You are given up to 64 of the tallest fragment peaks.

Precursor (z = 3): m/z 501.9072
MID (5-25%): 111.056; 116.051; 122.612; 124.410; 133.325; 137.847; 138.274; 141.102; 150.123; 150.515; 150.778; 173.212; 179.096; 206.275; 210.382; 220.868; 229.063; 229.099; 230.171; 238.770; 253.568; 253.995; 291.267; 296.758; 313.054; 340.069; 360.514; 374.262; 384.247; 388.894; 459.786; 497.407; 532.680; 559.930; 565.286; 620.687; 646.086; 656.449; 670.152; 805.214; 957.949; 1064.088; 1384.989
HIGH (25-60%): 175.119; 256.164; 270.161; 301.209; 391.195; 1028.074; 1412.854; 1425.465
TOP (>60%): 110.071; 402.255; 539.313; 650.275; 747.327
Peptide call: (tmt)-ATHM(ox)APGSDTDR (99%)
Modifications: a TMT 6/10/11-plex tag on the N-terminus and oxidation on M4; Theoretical neutral mass: 1502.6986 Da; Precursor mass error: +0.7 ppm; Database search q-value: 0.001; Organism: Mytilus galloprovincialis; Stretches of unproven order: M4-A5, G7-D9, T10-D11
Peak assignments:
- 402.255: b2
- 110.071: imm. H
- 539.313: b3
- 747.327: y7
- 650.275: y6
- 175.119: y1
- 270.161: b3 2+
- 391.195: y3
- 301.209: b1
- 374.262: a2
- 230.171: intact tag
- 384.247: b2-H2O

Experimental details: The sample derives from Mytilus galloprovincialis. Sample details: material: oocytes; multiplexed conditions: seawater control, DMSO 1.5 M, ethylene glycol 1.5 M, each cryoprotectant with flash freezing or monitored slow freezing; fraction: 2. Protein digestion was performed with trypsin. What were the spectra measured on? LTQ Orbitrap Elite.